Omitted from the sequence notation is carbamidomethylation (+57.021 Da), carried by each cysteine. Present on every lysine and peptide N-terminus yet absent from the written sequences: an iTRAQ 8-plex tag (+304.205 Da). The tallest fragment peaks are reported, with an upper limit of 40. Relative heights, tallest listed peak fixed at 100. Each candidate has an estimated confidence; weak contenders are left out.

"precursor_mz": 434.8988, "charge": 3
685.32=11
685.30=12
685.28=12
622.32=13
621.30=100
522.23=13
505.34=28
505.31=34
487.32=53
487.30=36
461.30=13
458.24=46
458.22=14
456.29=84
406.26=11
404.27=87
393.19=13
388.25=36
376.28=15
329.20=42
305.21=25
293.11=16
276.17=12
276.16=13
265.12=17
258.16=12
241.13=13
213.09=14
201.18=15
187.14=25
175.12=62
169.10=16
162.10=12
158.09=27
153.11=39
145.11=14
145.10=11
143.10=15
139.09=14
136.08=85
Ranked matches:
* VTIYEAM(+15.99)R | very likely
Formula: C50[13C]7H95N14[15N]O17S
Calculated monoisotopic mass: 1301.6956 Da
Precursor mass error: -16.1 ppm
Matched intensity: 46%
Bonds covered: 6 of 7
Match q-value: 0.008
From protein: Plectin (PYGM, A0ABI7VTX6)
Position in protein: 3755-3762
Protein's organism: Felis catus
Precursor neutral mass: 1301.675 Da
Residues whose order the peaks leave open: A6-M7
Fragment assignments: 621.30 (y5-CH4SO) | 404.27 (b1) | 136.08 (imm. Y) | 175.12 (y1) | 487.32 (b2-H2O) | 505.34 (b2) | 158.09 (y1-NH3) | 305.21 (cleaved tag) | 376.28 (a1) | 522.23 (y4) | 393.19 (y3) | 685.30 (y5)

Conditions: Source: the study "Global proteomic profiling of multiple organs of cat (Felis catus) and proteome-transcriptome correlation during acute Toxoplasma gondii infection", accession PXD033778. The sample was obtained from Felis catus. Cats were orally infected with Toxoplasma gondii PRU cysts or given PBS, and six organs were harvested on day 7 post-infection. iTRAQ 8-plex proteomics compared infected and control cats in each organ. Conditions of this sample: time: 7 days post-infection. The digest was prepared with trypsin. Instrument of acquisition: TripleTOF 5600.